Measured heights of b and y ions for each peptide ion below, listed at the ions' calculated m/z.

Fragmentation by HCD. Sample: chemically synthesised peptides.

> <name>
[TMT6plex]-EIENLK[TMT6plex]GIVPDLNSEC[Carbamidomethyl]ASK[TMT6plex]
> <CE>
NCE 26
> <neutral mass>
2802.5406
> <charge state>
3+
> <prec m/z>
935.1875
No.	m/z	RelativeIntensity	assignment
1	359.213	4	b1+
2	376.276	4	y1+
3	463.308	6	y2+
4	472.297	2	b2+
5	534.345	3	y3+
6	593.366	8	b6++
7	601.339	3	b3+
8	621.877	4	b7++
9	675.332	18	y10++
10	678.419	30	b8++
11	694.376	6	y4+
12	724.866	4	y11++
13	727.953	100	b9++
14	823.418	3	y5+
15	828.466	1	b5+
16	833.993	34	b11++
17	890.535	8	b12++
18	910.450	4	y6+
19	947.556	7	b13++
20	988.548	3	y14++
21	991.072	2	b14++
22	1024.493	4	y7+
23	1045.090	2	y15++
24	1055.593	4	b15++
25	1102.111	2	y16++
26	1135.609	2	b16++
27	1137.577	10	y8+
28	1166.633	2	y17++
29	1171.127	1	b17++
30	1223.175	2	y18++
31	1349.657	19	y10+
32	1448.725	2	y11+

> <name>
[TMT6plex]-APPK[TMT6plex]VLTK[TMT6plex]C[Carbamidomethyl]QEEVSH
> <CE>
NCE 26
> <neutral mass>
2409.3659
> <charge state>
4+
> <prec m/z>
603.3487
No.	m/z	RelativeIntensity	assignment
1	156.077	70	y1+
2	243.109	34	y2+
3	301.207	8	b1+
4	342.177	5	y3+
5	426.789	3	b4++
6	471.220	2	y4+
7	476.323	4	b5++
8	508.348	6	b8+++
9	532.865	2	b6++
10	561.691	5	b9+++
11	647.392	15	b11+++
12	690.406	38	b12+++
13	704.063	10	y14+++
14	723.429	60	b13+++
15	752.439	100	b14+++

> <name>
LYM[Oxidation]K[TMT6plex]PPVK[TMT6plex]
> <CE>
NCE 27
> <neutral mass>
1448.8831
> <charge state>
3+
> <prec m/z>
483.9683
No.	m/z	RelativeIntensity	assignment
1	277.155	16	b2+
2	286.702	6	y3++
3	335.228	61	y4++
4	376.276	15	y1+
5	391.228	47	b4++
6	424.190	7	b3+
7	439.754	11	b5++
8	475.344	4	y2+
9	513.857	30	y5++
10	537.815	4	b7++
11	572.397	35	y3+
12	587.375	22	y6++
13	668.907	4	y7++
14	669.450	100	y4+
15	781.448	16	b4+

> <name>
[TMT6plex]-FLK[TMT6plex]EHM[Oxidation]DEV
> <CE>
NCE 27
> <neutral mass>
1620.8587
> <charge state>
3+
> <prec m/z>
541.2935
No.	m/z	RelativeIntensity	assignment
1	247.129	3	y2+
2	362.156	3	y3+
3	424.294	7	b3++
4	488.815	31	b4++
5	509.191	10	y4+
6	557.345	100	b5++
7	630.862	17	b6++
8	646.250	7	y5+
9	688.376	31	b7++
10	752.897	14	b8++

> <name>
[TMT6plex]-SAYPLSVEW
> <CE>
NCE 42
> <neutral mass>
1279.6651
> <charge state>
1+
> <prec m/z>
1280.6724
No.	m/z	RelativeIntensity	assignment
1	205.097	2	y1+
2	317.202	71	b1+
3	388.239	100	b2+
4	551.303	69	b3+
5	648.355	7	b4+
6	761.440	9	b5+
7	848.472	5	b6+

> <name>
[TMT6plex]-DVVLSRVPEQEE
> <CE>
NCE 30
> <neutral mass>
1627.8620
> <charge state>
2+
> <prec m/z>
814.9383
No.	m/z	RelativeIntensity	assignment
1	148.060	6	y1+
2	277.103	4	y2+
3	345.197	81	b1+
4	405.162	10	y3+
5	444.266	45	b2+
6	450.279	31	b6++
7	499.813	26	b7++
8	543.334	45	b3+
9	548.340	5	b8++
10	612.861	66	b9++
11	631.257	60	y5+
12	656.418	24	b4+
13	676.890	39	b10++
14	730.325	13	y6+
15	741.412	100	b11++
16	743.450	9	b5+
17	886.427	6	y7+
18	899.551	13	b6+
19	973.458	18	y8+
20	998.620	19	b7+
21	1086.543	23	y9+
22	1185.611	25	y10+
23	1224.715	4	b9+
24	1284.679	27	y11+

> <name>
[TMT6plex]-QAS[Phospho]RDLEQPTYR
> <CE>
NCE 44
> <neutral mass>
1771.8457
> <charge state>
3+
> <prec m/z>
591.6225
No.	m/z	RelativeIntensity	assignment
1	175.119	100	y1+
2	268.645	5	y4++
3	338.182	12	y2+
4	358.229	31	b1+
5	429.266	11	b2+
6	439.230	8	y3+
7	536.283	59	y4+
8	664.341	21	y5+
9	793.384	12	y6+
10	906.468	12	y7+
11	1021.495	8	y8+

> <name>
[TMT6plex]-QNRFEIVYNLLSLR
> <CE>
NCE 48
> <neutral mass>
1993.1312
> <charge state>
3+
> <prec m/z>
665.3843
No.	m/z	RelativeIntensity	assignment
1	120.081	42	imm F
2	175.119	100	y1+
3	288.203	14	y2+
4	314.690	21	b3++
5	358.229	26	b1+
6	375.235	18	y3+
7	388.224	5	b4++
8	439.758	5	y7++
9	452.746	87	b5++
10	472.272	19	b2+
11	488.319	15	y4+
12	489.293	21	y8++
13	509.288	40	b6++
14	545.835	5	y9++
15	558.822	49	b7++
16	601.403	11	y5+
17	628.373	5	b3+
18	640.353	28	b8++
19	683.890	7	y11++
20	697.375	47	b9++
21	715.446	16	y6+
22	753.917	3	b10++
23	878.509	21	y7+
24	904.484	13	b5+
25	977.578	9	y8+
26	1017.568	6	b6+
27	1090.662	6	y9+
28	1116.636	5	b7+
29	1219.704	4	y10+
30	1279.700	2	b8+
31	1366.773	4	y11+
32	1393.743	3	b9+

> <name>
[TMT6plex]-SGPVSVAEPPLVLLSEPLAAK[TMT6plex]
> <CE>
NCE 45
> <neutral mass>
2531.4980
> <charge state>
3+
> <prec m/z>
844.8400
No.	m/z	RelativeIntensity	assignment
1	317.202	10	b1+
2	374.224	12	b2+
3	376.276	59	y1+
4	447.313	30	y2+
5	518.350	33	y3+
6	570.345	22	b4+
7	631.434	9	y4+
8	657.377	48	b5+
9	728.487	52	y5+
10	756.445	35	b6+
11	827.482	43	b7+
12	857.529	4	y6+
13	944.561	6	y7+
14	956.525	100	b8+
15	1053.578	4	b9+
16	1057.646	2	y8+
17	1263.715	2	b11+

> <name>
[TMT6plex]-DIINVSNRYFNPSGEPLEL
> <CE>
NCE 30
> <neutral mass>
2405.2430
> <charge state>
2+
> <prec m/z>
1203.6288
No.	m/z	RelativeIntensity	assignment
1	261.145	4	y2+
2	345.197	31	b1+
3	374.229	2	y3+
4	458.281	25	b2+
5	471.281	58	y4+
6	571.365	22	b3+
7	685.408	14	b4+
8	726.396	3	b10++
9	783.417	16	b11++
10	784.477	20	b5+
11	831.944	5	b12++
12	841.430	31	y8+
13	871.509	5	b6+
14	875.460	9	b13++
15	903.970	9	b14++
16	955.473	8	y9+
17	968.492	100	b15++
18	985.552	3	b7+
19	1017.018	14	b16++
20	1073.560	42	b17++
21	1138.081	84	b18++
22	1141.653	4	b8+
23	1304.716	4	b9+
24	1451.784	7	b10+
25	1535.749	2	y13+
26	1565.827	18	b11+
27	1622.781	9	y14+
28	1721.849	2	y15+
29	1835.892	4	y16+
30	1935.976	9	b15+
31	1948.976	3	y17+

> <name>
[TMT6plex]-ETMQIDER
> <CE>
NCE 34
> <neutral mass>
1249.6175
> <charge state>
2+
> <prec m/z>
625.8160
No.	m/z	RelativeIntensity	assignment
1	175.119	19	y1+
2	304.162	100	y2+
3	359.213	10	b1+
4	419.188	2	y3+
5	460.260	5	b2+
6	591.301	9	b3+
7	660.331	1	y5+
8	719.360	19	b4+
9	791.372	2	y6+
10	832.444	7	b5+
11	892.419	7	y7+
12	947.471	65	b6+
13	1076.513	7	b7+